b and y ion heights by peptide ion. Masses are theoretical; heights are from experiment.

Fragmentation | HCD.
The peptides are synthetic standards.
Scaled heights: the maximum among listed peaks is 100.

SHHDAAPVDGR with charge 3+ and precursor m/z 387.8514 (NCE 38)
175.119 27 y1
181.582 3 b3^2
225.098 28 b2
232.140 100 y2
239.096 30 b4^2
272.148 9 y5^2
274.614 13 b5^2
347.167 42 y3
362.157 15 b3
446.236 31 y4
477.184 28 b4
543.289 35 y5
548.221 14 b5
619.258 10 b6

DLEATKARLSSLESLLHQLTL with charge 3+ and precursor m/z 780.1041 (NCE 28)
132.102 83 y1
229.118 100 b2
233.150 67 y2
429.198 18 b4
530.246 20 b5
611.351 34 y5
643.359 23 b12^2
707.880 42 b13^2
724.435 16 y6
807.938 31 b15^2
864.481 30 b16^2
924.551 32 y8
933.010 60 b17^2
955.557 56 y17^2
991.076 62 y18^2
997.039 25 b18^2
1053.581 79 b19^2
1053.594 79 y9
1055.597 47 y19^2
1104.105 41 b20^2

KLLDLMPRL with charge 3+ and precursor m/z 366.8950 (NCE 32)
132.102 3 y1
193.132 6 y3^2
242.186 4 b2
288.203 5 y2
355.270 10 b3
385.256 100 y3
470.297 17 b4
516.296 7 y4
583.381 19 b5

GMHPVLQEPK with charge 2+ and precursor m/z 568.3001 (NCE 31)
147.113 18 y1
244.166 36 y2
326.128 66 b3
373.208 3 y3
405.740 12 y7^2
474.269 49 y8^2
501.267 4 y4
522.249 4 b5
539.789 3 y9^2
614.351 9 y5
635.333 3 b6
713.419 4 y6
763.392 4 b7
810.472 100 y7
892.435 17 b8
947.531 4 y8

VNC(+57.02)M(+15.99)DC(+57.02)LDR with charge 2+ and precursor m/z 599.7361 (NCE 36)
175.119 71 y1
214.119 32 b2
290.146 41 y2
374.149 11 b3
403.230 30 y3
413.165 2 y6^2
493.180 23 y7^2
563.261 93 y4
678.288 100 y5
825.323 38 y6
985.354 32 y7
1099.396 7 y8

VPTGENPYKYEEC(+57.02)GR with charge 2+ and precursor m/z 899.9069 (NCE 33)
197.128 13 b2
355.198 5 b4
392.171 12 y3
484.240 10 b5
521.214 10 y4
598.283 19 b6
601.269 15 y9^2
650.256 22 y5
658.290 10 y10^2
722.812 5 y11^2
751.322 18 y12^2
801.846 18 y13^2
813.320 47 y6
850.373 100 y14^2
941.415 18 y7
1104.478 13 y8
1201.531 84 y9
1315.574 22 y10
1501.638 10 y12
1602.685 27 y13